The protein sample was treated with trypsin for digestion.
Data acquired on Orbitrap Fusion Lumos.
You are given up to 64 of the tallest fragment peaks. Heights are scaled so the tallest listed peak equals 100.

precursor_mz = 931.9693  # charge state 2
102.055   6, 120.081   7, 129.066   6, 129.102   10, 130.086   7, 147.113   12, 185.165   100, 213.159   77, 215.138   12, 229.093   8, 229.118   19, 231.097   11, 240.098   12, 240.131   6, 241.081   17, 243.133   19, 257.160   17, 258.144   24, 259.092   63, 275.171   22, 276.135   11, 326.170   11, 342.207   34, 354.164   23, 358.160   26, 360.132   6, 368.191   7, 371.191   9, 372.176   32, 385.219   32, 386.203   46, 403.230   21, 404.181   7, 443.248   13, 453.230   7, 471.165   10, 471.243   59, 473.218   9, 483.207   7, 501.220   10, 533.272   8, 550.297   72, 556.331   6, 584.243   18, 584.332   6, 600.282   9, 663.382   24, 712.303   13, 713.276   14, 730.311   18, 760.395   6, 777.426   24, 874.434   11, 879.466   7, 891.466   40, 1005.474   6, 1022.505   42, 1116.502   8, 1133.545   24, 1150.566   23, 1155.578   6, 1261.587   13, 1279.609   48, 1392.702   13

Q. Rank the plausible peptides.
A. {"LVEEIEQMNNLFQQK": "high, 99%"}

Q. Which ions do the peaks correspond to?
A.
E immonium: 102.055
F immonium: 120.081
y1-H2O: 129.102
y1-NH3: 130.086
y1: 147.113
a2: 185.165
b2: 213.159
internal EI-CO: 215.138
internal NN: 229.093
internal VE: 229.118
internal EE-CO: 231.097
internal EE-H2O: 241.081
internal EI: 243.133
y2-H2O: 257.160
y2-NH3: 258.144
internal EE: 259.092
y2: 275.171
internal FQ: 276.135
internal EEI-H2O: 354.164
internal VEE: 358.160
internal MNN: 360.132
internal IEQ: 371.191
internal EEI: 372.176
y3-H2O: 385.219
y3-NH3: 386.203
y3: 403.230
a4: 443.248
b4-H2O: 453.230
b4: 471.243
internal MNNL: 473.218
internal EEIE: 501.220
y4-NH3: 533.272
y4: 550.297
a5: 556.331
b5: 584.332
y5: 663.382
y6-NH3: 760.395
y6: 777.426
y7-NH3: 874.434
y7: 891.466
y8-NH3: 1005.474
y8: 1022.505
y9-NH3: 1133.545
y9: 1150.566
y10-H2O: 1261.587
y10: 1279.609
y11: 1392.702